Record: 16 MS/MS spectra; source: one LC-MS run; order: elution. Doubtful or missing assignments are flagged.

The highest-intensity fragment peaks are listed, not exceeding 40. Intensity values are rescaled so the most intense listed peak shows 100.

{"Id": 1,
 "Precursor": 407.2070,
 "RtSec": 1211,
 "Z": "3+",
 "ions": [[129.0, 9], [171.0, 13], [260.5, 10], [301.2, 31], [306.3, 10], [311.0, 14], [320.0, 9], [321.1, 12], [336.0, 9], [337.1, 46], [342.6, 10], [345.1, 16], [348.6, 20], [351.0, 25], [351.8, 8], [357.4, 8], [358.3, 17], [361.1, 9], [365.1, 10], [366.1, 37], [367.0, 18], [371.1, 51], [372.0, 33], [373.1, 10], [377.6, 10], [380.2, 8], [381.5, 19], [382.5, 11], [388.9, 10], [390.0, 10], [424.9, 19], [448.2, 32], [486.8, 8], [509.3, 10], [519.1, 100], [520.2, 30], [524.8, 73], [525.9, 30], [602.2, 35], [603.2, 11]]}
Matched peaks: no ion series assigned
Best candidate: no reliable match

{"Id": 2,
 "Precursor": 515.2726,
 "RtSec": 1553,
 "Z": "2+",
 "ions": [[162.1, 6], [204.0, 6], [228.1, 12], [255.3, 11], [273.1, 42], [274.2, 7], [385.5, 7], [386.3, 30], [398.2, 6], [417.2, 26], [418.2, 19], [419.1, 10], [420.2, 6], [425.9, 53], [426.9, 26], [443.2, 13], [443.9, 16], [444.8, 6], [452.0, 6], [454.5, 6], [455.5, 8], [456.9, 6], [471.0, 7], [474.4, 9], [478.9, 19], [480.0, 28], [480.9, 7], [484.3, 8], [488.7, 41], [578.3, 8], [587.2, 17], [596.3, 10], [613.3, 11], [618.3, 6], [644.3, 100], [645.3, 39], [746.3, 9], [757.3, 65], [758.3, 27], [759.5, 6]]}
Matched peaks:
417.2  y3 +QNR
587.2  y5 +AV
644.3  y6 +G
757.3  y7 +L
273.1  b2 +[Carbamidomethyl]-SQ
386.3  b3 +L
443.2  b4 +G
613.3  b6 +AV
596.3  b6-NH3
645.3  y6 iso1
758.3  y7 iso1
Best candidate: [Carbamidomethyl]-SQLGAVQNR
Probability: 55%
Could also be: something unlisted, 45%

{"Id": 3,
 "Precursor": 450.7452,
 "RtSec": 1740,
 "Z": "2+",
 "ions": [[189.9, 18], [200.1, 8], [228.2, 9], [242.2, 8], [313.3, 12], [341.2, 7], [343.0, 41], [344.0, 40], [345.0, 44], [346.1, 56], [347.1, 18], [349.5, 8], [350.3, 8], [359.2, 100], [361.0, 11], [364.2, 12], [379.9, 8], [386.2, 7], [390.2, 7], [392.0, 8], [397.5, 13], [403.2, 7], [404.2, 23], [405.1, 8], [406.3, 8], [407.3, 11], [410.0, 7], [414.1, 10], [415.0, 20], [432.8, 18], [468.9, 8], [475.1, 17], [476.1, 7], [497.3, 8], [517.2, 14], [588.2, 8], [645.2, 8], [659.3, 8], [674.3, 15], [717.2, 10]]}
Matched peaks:
347.1  y3 +N[Deamidated]GR
404.2  y4 +G
475.1  y5 +A
588.2  y6 +L
313.3  b3 +LAQ
497.3  b5 +LA
386.2  y4-H2O
405.1  y4 iso1
476.1  y5 iso1
Best candidate: LAQLAGN[Deamidated]GR
Probability: 55%
Could also be: AALQGGIDR, 20%; something unlisted, 25%
Different peptides fit this precursor.

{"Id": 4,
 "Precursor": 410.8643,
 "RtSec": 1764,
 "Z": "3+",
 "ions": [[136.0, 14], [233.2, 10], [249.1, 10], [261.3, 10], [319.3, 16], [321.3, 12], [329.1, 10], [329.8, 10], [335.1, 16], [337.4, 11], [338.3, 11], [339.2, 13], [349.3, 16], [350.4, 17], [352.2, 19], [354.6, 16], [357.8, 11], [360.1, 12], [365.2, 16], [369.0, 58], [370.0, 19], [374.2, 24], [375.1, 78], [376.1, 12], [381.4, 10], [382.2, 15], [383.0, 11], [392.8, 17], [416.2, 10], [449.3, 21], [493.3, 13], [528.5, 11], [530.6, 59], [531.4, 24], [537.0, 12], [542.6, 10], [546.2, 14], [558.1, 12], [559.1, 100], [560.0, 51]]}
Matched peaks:
360.1  y3 +NAR
530.6  y8 2+
559.1  y9 2+ +G
493.3  b8 2+
449.3  y7 2+ or b4
136.0  Imm-Y
Best candidate: LGYDE[Carbamidomethyl]VHNAR
Probability: 30%
Could also be: LGYD[Carbamidomethyl]EVHNAR, 25%; LGYDEVH[Carbamidomethyl]NAR, 15%; something unlisted, 30%
Localization is not certain.

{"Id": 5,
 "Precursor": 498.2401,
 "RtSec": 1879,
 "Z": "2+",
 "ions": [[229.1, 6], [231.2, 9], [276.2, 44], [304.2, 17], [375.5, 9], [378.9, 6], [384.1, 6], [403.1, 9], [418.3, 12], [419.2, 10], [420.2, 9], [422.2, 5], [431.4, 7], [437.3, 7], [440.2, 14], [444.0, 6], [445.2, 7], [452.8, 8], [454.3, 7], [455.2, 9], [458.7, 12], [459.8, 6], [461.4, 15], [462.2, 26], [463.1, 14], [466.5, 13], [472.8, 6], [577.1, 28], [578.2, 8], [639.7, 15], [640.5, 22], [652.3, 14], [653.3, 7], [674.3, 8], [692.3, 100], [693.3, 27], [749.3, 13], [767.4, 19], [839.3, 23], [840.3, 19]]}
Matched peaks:
403.1  y3 +VER
577.1  y5 +SS
692.3  y6 +D
839.3  y7 +F
276.2  a2
304.2  y2 or b2
674.3  b6-H2O or y6-H2O
578.2  y5 iso1
693.3  y6 iso1
Best candidate: [Carbamidomethyl]-VFDSSVER
Probability: 60%
Could also be: something unlisted, 40%

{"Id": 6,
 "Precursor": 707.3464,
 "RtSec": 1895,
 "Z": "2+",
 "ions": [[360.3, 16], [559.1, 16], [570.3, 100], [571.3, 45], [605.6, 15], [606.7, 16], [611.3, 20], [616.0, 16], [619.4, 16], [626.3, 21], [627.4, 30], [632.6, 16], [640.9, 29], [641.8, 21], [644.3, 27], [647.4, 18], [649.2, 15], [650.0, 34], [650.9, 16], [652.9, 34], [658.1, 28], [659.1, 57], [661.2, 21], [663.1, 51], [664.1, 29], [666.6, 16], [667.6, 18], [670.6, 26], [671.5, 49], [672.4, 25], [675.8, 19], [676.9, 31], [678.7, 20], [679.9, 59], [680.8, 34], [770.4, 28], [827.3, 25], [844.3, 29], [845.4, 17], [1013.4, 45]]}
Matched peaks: no ion series assigned
Best candidate: no reliable match

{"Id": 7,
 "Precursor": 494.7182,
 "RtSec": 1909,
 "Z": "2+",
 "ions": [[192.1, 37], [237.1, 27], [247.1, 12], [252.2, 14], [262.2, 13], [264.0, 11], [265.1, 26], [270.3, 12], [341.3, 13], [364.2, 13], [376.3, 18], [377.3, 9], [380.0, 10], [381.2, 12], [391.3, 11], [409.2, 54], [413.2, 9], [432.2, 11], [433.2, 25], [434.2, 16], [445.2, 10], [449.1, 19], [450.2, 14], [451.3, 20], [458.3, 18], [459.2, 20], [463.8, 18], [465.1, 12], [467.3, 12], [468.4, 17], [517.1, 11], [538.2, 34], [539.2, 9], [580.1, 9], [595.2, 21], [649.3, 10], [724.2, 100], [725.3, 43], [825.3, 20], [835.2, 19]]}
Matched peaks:
262.2  y2 +SR
409.2  y3 +F
538.2  y4 +E
724.2  y5 +E[Carbamidomethyl]
825.3  y6 +T
413.2  y6 2+
265.1  b2 +YT
451.3  b3 +E[Carbamidomethyl]
580.1  b4 +E
247.1  b2-H2O
433.2  b3-H2O
237.1  a2
539.2  y4 iso1
725.3  y5 iso1
Best candidate: YTE[Carbamidomethyl]EFSR
Probability: 50%
Could also be: YTEE[Carbamidomethyl]FSR, 25%; something unlisted, 25%
Localization is not certain.

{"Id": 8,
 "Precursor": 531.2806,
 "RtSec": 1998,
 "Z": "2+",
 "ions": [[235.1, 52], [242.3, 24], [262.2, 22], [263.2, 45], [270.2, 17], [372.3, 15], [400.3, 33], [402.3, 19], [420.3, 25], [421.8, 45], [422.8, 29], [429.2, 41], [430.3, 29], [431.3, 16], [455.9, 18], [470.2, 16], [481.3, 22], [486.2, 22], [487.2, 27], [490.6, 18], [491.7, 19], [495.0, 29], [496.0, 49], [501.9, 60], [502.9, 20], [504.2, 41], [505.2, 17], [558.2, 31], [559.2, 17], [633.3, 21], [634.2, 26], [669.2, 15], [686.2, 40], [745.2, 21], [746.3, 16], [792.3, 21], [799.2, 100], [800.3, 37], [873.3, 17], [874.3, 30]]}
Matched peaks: no ion series assigned
Best candidate: unidentified

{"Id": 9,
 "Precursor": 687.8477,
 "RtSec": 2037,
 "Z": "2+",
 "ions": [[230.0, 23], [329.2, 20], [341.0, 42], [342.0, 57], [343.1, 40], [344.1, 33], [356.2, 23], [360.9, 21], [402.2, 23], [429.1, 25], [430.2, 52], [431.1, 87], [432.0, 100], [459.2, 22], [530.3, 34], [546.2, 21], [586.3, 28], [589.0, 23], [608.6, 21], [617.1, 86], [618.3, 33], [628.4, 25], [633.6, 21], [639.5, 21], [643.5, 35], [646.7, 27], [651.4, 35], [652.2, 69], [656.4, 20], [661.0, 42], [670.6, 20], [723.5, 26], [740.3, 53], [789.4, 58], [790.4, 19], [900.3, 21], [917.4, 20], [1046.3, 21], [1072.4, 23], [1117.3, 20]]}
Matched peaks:
402.2  y3 +VQR
530.3  y4 +Q
617.1  y5 +S
789.4  y7 +TA
917.4  y8 +Q
459.2  y8 2+
1046.3  y9 +E
1117.3  y10 +A
329.2  b3 +[Carbamidomethyl]-SLA
586.3  b5 +EQ
1072.4  b10
900.3  y8-NH3
740.3  b7-H2O
230.0  a2
430.2  a4
618.3  y5 iso1
790.4  y7 iso1
Best candidate: [Carbamidomethyl]-SLAEQTASQVQR
Probability: 60%
Could also be: something unlisted, 40%

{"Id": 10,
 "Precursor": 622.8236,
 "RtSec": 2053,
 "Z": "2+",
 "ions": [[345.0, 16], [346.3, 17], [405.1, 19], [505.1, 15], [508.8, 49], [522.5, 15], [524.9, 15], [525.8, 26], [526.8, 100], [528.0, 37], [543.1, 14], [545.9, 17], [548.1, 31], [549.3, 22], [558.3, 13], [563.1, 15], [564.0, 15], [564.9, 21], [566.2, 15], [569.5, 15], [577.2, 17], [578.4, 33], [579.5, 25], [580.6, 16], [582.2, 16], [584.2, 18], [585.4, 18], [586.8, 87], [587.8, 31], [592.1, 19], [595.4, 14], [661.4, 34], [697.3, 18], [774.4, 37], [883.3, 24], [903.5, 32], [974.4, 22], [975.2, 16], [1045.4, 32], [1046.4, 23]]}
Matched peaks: no ion series assigned
Best candidate: no confident match

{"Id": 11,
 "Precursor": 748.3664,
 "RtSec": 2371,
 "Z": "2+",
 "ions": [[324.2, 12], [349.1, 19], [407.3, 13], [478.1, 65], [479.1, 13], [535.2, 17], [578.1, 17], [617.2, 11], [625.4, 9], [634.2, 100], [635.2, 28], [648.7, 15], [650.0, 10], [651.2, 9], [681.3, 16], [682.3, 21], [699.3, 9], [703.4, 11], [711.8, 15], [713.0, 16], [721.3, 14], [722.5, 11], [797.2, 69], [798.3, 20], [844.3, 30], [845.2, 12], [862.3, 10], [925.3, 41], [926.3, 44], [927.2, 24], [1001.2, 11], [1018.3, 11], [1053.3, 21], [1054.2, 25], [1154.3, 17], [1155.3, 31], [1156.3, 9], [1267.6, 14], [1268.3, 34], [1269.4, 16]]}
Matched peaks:
349.1  y3 +SSR
478.1  y4 +E
634.2  y6 +GV
797.2  y7 +Y
926.3  y8 +Q[Deamidated]
1155.3  y10 +TQ
578.1  y10 2+
1268.3  y11 +L
699.3  b6
862.3  b7 +Y
1018.3  b9 +GV
617.2  y6-NH3
681.3  b6-H2O
844.3  b7-H2O
479.1  y4 iso1
635.2  y6 iso1
798.3  y7 iso1
845.2  b7-H2O iso1
927.2  y8 iso1
1156.3  y10 iso1
1269.4  y11 iso1
Best candidate: QVLTQQ[Deamidated]YGVESSR
Probability: 45%
Could also be: QVLTQ[Deamidated]QYGVESSR, 35%; Q[Deamidated]VLTQQYGVESSR, 20%
Localization is not certain.
Protein's organism: Pseudomonas putida

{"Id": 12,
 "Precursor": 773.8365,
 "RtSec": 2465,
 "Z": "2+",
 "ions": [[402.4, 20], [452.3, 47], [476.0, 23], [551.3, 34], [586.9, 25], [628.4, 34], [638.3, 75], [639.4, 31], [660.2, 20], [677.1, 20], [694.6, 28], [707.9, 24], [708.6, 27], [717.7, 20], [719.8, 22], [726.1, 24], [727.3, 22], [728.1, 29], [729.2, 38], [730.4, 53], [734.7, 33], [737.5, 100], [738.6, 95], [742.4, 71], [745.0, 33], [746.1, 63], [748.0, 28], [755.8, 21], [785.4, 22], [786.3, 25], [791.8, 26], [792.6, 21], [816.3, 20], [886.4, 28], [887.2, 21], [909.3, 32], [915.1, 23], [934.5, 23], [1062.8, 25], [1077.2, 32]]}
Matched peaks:
452.3  y3 +YNR
551.3  y4 +V
638.3  y5 +S
785.4  y6 +F
886.4  y7 +T
476.0  b4
909.3  b8
639.4  y5 iso1
Best candidate: [Carbamidomethyl]-STDDGQTFSVYNR
Probability: 30%
Could also be: STDD[Carbamidomethyl]GQTFSVYNR, 20%; STD[Carbamidomethyl]DGQTFSVYNR, 20%; something unlisted, 30%
Localization is not certain.

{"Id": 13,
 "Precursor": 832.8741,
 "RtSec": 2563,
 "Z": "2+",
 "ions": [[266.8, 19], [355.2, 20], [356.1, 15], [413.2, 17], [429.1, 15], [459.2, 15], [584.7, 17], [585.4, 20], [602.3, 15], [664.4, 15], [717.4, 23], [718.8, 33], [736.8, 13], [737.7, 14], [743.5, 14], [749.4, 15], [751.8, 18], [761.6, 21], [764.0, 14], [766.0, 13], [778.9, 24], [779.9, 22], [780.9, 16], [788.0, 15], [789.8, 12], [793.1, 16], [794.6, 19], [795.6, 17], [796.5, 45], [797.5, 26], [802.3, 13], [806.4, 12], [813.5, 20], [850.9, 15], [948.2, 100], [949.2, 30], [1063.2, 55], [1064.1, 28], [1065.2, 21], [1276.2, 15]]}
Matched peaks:
948.2  y9
1063.2  y10 +D
602.3  b6
717.4  b7 +D
585.4  b6-NH3
796.5  b8-H2O
797.5  b8-H2O iso1
949.2  y9 iso1
1064.1  y10 iso1
Best candidate: VAAFNVDPESN[Deamidated]GNSSR
Probability: 50%
Could also be: VAAFNVDPESNGN[Deamidated]SSR, 10%; something unlisted, 40%
Localization is not certain.

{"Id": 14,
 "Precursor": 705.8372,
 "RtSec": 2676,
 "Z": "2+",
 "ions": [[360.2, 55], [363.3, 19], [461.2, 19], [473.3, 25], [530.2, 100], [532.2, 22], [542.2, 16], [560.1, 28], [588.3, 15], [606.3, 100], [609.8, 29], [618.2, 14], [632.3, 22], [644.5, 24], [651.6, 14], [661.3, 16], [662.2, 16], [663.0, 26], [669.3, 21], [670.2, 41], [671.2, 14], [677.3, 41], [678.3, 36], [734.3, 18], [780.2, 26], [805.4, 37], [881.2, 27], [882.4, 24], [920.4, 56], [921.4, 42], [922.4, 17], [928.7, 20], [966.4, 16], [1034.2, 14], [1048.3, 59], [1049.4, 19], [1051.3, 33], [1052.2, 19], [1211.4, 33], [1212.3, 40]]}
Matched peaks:
360.2  y3 +GQR
473.3  y4 +L
530.2  y5 +G
677.3  y6 +F
805.4  y7 +Q
920.4  y8 +D
1048.3  y9 +Q
1211.4  y10 +Y
363.3  b3 +[Carbamidomethyl]-AAY
734.3  b6 +QDQ
881.2  b7 +F
1051.3  b9 +GL
588.3  b5-H2O
606.3  b5 or y10 2+
921.4  y8 iso1
1049.4  y9 iso1
1052.2  b9 iso1
Best candidate: [Carbamidomethyl]-AAYQDQFGLGQR
Probability: 65%
Could also be: something unlisted, 35%

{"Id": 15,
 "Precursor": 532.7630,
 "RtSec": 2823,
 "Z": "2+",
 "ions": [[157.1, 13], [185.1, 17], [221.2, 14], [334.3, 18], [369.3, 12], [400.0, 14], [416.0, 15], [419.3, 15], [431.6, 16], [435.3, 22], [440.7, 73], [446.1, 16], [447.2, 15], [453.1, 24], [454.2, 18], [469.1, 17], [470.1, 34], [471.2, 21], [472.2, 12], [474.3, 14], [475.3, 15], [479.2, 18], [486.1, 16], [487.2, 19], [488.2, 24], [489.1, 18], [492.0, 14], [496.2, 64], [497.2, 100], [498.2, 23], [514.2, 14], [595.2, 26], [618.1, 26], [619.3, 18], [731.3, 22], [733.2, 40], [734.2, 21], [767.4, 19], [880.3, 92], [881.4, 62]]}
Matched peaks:
618.1  y6
733.2  y7 +N[Deamidated]
880.3  y8 +F
440.7  y8 2+
497.2  y9 2+ +L
185.1  b2 +AL
157.1  a2
419.3  a4
486.1  b5-H2O or y4-H2O
487.2  b5-NH3 or y4-NH3
734.2  y7 iso1
881.4  y8 iso1
Best candidate: ALFN[Deamidated]GGDLEK
Probability: 60%
Could also be: something unlisted, 40%

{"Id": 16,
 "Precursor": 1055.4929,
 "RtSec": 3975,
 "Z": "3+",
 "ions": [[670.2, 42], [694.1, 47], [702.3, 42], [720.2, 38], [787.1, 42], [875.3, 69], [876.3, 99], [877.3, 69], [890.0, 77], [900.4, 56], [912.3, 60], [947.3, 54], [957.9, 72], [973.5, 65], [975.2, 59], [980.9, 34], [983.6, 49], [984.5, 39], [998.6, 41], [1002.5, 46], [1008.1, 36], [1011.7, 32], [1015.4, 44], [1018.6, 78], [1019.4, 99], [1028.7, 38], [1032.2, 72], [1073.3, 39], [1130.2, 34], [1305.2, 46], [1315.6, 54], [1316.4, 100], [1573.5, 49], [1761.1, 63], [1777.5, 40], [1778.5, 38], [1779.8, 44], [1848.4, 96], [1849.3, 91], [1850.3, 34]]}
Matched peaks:
876.3  y9
975.2  y10 +V
1032.2  y11 +G
1315.6  y14 +PSV
694.1  y15 2+ +A
787.1  y16 2+ +W
1305.2  y25 2+
947.3  b9
890.0  b16 2+
973.5  b18 2+ +AP
877.3  y9 iso1
Best candidate: AGVEAQYN[Deamidated]IDQGDTEWAPSVGVGLNFGGSPK
Probability: 55%
Could also be: AGVEAQ[Deamidated]YNIDQGDTEWAPSVGVGLNFGGSPK, 15%; AGVEAQYNIDQ[Deamidated]GDTEWAPSVGVGLNFGGSPK, 10%; something unlisted, 20%
Localization is not certain.

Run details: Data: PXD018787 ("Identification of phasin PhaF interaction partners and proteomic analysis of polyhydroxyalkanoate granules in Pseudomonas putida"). Sampled organism(s): Pseudomonas putida KT2440. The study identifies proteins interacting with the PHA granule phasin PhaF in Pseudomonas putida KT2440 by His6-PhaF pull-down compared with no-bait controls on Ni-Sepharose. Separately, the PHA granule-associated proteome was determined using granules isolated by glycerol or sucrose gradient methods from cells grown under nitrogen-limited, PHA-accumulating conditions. The sample: strain: KT2440; material: PHA granules; medium: M63 nitrogen-limited minimal medium with 15 mM sodium octanoate; time: 24 hours; extract: glycerol gradient granule isolation. The proteins were cleaved with trypsin. Fragment spectra were generated by CID and measured on LTQ Orbitrap Velos. Fragment m/z values are accurate only to about 0.5.